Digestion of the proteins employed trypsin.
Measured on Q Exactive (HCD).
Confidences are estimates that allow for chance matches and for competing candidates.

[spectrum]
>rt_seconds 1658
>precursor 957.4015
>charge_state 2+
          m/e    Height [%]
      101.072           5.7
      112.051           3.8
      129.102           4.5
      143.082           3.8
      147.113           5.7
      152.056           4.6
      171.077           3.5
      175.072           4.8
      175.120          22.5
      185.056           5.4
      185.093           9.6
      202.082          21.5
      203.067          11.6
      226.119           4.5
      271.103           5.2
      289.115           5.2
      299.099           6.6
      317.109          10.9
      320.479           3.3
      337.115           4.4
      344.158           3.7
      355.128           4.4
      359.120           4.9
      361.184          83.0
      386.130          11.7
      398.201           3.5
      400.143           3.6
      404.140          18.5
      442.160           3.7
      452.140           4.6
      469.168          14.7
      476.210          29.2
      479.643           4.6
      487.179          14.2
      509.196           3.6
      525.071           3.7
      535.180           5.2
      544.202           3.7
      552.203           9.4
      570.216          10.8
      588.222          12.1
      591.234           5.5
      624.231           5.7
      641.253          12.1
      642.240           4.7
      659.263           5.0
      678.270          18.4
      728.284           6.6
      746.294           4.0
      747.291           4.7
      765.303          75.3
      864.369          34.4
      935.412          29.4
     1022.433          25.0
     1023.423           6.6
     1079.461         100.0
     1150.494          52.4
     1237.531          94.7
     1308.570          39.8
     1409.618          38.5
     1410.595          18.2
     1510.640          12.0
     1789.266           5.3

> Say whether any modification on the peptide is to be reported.
No, none to report.

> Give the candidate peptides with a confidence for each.
DSNSTTASAGSAVSSDDGER
Match probability: 0.99

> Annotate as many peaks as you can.
y1 = 175.120; y3 = 361.184; y4 = 476.210; y5 = 591.234; y6 = 678.270; y7 = 765.303; y8 = 864.369; y9 = 935.412; y10 = 1022.433; y11 = 1079.461; y12 = 1150.494; y13 = 1237.531; y14 = 1308.570; y15 = 1409.618; b2 = 203.067; b3 = 317.109; b4 = 404.140; y3-NH3 = 344.158; b2-H2O = 185.056; b3-H2O = 299.099; b4-H2O = 386.130; b5-H2O = 487.179; b6-H2O = 588.222; b7-H2O = 659.263; b8-H2O = 746.294; a2 = 175.072; a3 = 289.115; internal-SN = 202.082

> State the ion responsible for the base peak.
The ion observed at m/z 1079.461 is y11. It represents the last 11 residues (GSAVSSDDGER), charge 1+.

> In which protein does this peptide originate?
AT-rich binding protein (ATbp, Q86P48), residues 300 to 319.

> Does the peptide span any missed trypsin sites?
None were missed.